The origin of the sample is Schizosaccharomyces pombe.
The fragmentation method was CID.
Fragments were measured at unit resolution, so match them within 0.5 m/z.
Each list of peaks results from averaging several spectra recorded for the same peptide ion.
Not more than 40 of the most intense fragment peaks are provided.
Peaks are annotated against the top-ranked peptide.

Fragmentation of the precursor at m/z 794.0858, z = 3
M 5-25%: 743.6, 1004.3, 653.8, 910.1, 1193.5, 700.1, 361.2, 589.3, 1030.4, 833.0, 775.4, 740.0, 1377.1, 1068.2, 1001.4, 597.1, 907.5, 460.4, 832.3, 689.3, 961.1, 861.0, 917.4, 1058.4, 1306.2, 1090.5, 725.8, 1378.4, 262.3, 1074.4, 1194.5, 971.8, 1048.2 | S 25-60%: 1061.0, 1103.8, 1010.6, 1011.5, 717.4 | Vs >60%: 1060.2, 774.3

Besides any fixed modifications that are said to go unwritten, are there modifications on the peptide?
Yes: oxidation on M2.

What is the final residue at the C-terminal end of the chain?
Arginine (R).

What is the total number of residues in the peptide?
Peptide length = 22 residues.

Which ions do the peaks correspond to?
262.3 y2, 361.2 y3, 460.4 y4, 589.3 y5, 717.4 y7, 774.3 y8, 1074.4 y11, 917.4 b8, 1030.4 b9, 1193.5 b10, 653.8 b11++, 689.3 b12++, 740.0 b13++, 832.3 b15++, 861.0 b16++, 961.1 b18++, 1010.6 b19++, 1060.2 b20++, 1103.8 b21++, 775.4 y8 iso1, 1194.5 b10 iso1

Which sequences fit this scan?
VM[Oxidation]LDLSELLYLATQGGAEVVSR (99%)

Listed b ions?
b8, b9, b10, b11, b12, b13, b15, b16, b18, b19, b20 and b21.

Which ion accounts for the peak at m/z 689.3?
Peak at m/z 689.3, assigned b12++: the first 12 residues (VMLDLSELLYLA), charge 2+.

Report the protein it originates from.
Probable guanine deaminase (SPCC1672.03c, O14057), residues 361 to 382.